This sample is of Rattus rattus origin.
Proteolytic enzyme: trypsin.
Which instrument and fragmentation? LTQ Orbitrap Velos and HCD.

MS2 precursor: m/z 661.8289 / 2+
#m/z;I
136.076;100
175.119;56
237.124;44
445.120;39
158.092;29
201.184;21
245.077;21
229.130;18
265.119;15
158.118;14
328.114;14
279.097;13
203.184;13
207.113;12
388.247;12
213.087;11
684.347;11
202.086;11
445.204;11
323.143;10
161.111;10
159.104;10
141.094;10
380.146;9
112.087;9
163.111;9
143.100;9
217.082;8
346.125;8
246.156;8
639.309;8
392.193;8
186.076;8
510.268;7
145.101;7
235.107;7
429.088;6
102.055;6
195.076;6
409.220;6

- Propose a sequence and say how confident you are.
  [+304.2054]-TYDETYAR, 99%

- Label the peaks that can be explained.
  y1 = 175.119, y2 = 246.156, y3 = 409.220, y4 = 510.268, y5 = 639.309, b3 = 684.347, y1-17 = 158.092, y2-17 = 229.130, y3-17 = 392.193, internal DET-18 = 328.114, internal DET = 346.125, immonium E = 102.055, immonium R-17 = 112.087, immonium Y = 136.076